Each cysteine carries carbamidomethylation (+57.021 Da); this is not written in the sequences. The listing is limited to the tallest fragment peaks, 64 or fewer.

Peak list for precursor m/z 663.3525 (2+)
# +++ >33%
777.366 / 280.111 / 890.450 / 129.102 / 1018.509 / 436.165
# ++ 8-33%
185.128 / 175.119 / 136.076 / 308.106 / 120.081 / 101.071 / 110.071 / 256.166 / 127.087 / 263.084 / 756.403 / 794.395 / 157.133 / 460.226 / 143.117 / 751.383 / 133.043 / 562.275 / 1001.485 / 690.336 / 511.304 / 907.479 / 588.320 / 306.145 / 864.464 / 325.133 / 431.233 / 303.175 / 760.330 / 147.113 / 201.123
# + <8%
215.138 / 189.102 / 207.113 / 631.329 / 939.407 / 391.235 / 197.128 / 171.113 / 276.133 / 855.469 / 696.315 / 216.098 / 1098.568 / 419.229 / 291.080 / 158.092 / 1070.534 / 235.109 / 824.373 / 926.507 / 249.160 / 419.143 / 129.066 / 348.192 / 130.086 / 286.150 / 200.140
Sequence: IAAYLYK[Carbamyl]GNNR [0.90]
Modified residues: carbamylation on K7
Elemental formula: C59H92N18O17
Theoretical neutral mass: 1324.6888 Da
Precursor error: +1.3 ppm
Cleavages seen: 7 of 10
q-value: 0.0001
Protein match: Clathrin heavy chain (DPMN_010657, A0A9D4N2J7)
Species: Dreissena polymorpha
Neutral mass: 1324.690 Da
What each peak is: 175.119 y1+, 460.226 y4+, 631.329 y5+, 794.395 y6+, 907.479 y7+, 1070.534 y8+, 185.128 b2+, 256.166 b3+, 419.229 b4+, 158.092 y1-NH3+, 777.366 y6-NH3+, 890.450 y7-NH3+, 157.133 a2+, 391.235 a4+, 306.145 int AAY, 348.192 int AYL, 136.076 imm. Y

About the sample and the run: The sample originates from Dreissena polymorpha. Digestion: trypsin. Instrument: Q Exactive.